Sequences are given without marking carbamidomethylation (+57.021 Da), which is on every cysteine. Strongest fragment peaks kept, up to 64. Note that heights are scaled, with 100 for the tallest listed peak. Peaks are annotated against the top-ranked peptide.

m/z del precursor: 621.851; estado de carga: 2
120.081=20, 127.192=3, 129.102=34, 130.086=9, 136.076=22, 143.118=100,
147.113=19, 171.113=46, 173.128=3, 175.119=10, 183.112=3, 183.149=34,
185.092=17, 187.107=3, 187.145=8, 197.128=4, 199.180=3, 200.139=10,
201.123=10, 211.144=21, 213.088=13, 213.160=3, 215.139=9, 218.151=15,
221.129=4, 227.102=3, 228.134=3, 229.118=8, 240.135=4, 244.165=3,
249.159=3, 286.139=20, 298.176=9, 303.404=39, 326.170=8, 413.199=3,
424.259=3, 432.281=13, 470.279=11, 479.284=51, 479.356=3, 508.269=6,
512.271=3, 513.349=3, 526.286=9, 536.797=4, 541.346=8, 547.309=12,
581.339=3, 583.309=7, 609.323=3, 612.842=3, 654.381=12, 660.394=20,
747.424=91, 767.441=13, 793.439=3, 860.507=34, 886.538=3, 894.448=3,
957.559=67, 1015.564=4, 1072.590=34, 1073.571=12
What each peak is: y1 147.11, y2 218.15, y4 432.28, y5 547.31, y6 660.39, y7 747.42, y8 860.51, y9 957.56, y9 2+ 479.28, y10 1072.59, y10 2+ 536.80, b2 171.11, b3 286.14, b6 583.31, y1-H2O 129.10, y1-NH3 130.09, y2-H2O 200.14, y2-NH3 201.12, y9-H2O 2+ 470.28, b9-H2O 894.45, a2 143.12, p-H2O 2+ 612.84, internal PL-CO 183.15, internal DP-CO 185.09, internal TL-CO 187.15, internal TL-H2O 197.13, internal PL 211.14, internal DP 213.09, internal TL 215.14, internal ID 229.12, internal PLS 298.18, internal IDP 326.17, internal PLSLD 526.29
Assignment: GIDPLSLDTLAK
Confidence in the match: very high
Alternatives: none in contention
Mods: none
Chemical formula: C55H95N13O19
Theoretical neutral mass: 1241.6867 Da
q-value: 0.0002
Precursor neutral mass: 1241.687 Da
Order not shown by the fragments: G1-I2, T9-L10

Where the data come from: Digestion enzyme: trypsin. Fragmentation technique: HCD.